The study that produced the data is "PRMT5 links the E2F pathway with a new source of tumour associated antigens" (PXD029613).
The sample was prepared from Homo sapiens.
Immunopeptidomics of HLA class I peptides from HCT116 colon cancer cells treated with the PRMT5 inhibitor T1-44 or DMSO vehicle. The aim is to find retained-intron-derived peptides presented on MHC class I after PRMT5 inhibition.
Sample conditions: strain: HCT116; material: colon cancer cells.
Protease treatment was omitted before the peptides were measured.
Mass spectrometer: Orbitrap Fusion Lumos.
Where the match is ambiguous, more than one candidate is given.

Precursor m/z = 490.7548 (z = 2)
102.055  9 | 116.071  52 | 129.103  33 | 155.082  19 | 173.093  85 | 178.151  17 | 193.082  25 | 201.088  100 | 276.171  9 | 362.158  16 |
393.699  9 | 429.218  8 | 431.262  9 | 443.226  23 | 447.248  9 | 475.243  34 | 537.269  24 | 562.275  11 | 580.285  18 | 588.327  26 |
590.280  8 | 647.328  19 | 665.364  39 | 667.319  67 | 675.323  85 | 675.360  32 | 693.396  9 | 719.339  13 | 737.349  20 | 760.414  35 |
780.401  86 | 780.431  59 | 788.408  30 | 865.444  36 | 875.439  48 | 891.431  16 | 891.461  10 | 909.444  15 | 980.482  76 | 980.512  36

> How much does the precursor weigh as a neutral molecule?
Applying (m/z − 1.00728) × 2 yields 979.495 Da.

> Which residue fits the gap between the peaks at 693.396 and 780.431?
Here the gap is 87.035, a match for serine (S) with its residue mass of 87.032.

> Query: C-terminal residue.
P, that is, proline.

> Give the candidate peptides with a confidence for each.
AESSSKFKP 0.99

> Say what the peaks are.
immonium E (102.055) | y1 (116.071) | a2 (173.093) | b2 (201.088) | b6 (590.280) | y6 (693.396) | b7-H2O (719.339) | b7 (737.349) | y7 (780.431) | b8 (865.444) | y8-H2O (891.461) | prec (980.512)
Likely interfering peptide: AEISHHISS (2+, m/z 490.74): y2 (193.082) | y4 (443.226) | y5 (580.285) | y6 (667.319) | b6 (675.323) | y7 (780.401) | b7 (788.408) | b8 (875.439) | y8 (909.444)